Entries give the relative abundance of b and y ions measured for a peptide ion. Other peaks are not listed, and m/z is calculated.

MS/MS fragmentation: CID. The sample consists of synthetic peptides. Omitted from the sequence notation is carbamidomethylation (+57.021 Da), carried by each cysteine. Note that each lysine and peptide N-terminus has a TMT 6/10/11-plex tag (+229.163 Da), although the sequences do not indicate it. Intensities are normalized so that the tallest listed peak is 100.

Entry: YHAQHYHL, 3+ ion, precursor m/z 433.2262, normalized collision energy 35
132.102 / 3% (y1+)
265.650 / 23% (b2++)
269.161 / 11% (y2+)
285.145 / 6% (y4++)
301.168 / 17% (b3++)
349.174 / 2% (y5++)
365.198 / 26% (b4++)
384.693 / 40% (y6++)
393.234 / 11% (b1+)
432.224 / 1% (y3+)
433.727 / 1% (b5++)
453.222 / 1% (y7++)
515.259 / 33% (b6++)
530.292 / 30% (b2+)
569.283 / 40% (y4+)
583.788 / 100% (b7++)
601.330 / 13% (b3+)
697.342 / 5% (y5+)
729.388 / 10% (b4+)
768.379 / 4% (y6+)
866.447 / 1% (b5+)
1029.510 / 2% (b6+)

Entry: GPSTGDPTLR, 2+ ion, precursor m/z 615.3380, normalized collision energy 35
287.192 / 2% (b1+)
486.303 / 95% (y4+)
744.373 / 100% (b6+)
943.484 / 2% (y9+)
1055.557 / 3% (b9+)

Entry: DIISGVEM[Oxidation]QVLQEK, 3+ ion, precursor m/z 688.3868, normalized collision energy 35
317.192 / 3% (y3++)
373.734 / 10% (y4++)
376.276 / 100% (y1+)
423.268 / 3% (y5++)
458.281 / 6% (b2+)
487.298 / 13% (y6++)
505.318 / 90% (y2+)
571.365 / 35% (b3+)
625.337 / 10% (y8++)
633.377 / 77% (y3+)
658.397 / 13% (b4+)
674.871 / 6% (y9++)
703.382 / 3% (y10++)
746.461 / 87% (y4+)
814.487 / 32% (b6+)
845.529 / 58% (y5+)
859.982 / 6% (y13++)
943.530 / 13% (b7+)
973.588 / 3% (y6+)
1090.565 / 6% (b8+)
1218.624 / 6% (b9+)
1317.692 / 10% (b10+)
1430.776 / 6% (b11+)

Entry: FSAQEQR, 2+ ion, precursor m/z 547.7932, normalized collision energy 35
175.119 / 8% (y1+)
303.178 / 66% (y2+)
377.239 / 12% (b1+)
432.220 / 3% (y3+)
464.271 / 9% (b2+)
535.308 / 16% (b3+)
560.279 / 3% (y4+)
631.316 / 6% (y5+)
663.366 / 33% (b4+)
718.348 / 20% (y6+)
792.409 / 100% (b5+)
920.468 / 17% (b6+)